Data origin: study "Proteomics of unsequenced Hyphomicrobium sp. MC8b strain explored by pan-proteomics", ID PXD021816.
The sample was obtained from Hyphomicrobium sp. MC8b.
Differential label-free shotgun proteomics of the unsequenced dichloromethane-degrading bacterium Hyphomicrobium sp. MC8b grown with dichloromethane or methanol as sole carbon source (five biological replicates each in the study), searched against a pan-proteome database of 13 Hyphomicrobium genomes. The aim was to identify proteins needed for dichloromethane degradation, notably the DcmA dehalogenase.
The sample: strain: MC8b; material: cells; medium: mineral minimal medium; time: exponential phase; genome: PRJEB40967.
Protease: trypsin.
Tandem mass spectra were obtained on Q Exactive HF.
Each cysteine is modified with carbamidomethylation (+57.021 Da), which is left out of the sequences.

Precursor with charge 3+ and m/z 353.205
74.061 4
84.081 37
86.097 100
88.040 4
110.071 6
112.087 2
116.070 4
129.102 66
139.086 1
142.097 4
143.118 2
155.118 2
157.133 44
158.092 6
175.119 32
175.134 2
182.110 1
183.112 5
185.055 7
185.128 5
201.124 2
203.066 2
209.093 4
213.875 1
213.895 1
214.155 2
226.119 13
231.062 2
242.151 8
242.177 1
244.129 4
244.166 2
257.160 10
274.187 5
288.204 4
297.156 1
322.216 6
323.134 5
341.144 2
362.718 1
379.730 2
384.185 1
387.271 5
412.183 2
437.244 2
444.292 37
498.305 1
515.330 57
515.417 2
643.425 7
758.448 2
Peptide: ALDDVRQLK (90%)
Intensity explained: 53%
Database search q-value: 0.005
Stretches of unproven order: A1-L2, V5-L8
Peaks accounted for: y1++ = 74.06, imm K-NH3 = 84.08, imm L/I = 86.10, imm D = 88.04, imm R-NH3 = 112.09, y1-H2O+ = 129.10, a2+ = 157.13, b2+ = 185.13, y5++ = 322.22, y6++ = 379.73, y7++ = 437.24, y5+ = 643.43, y6+ = 758.45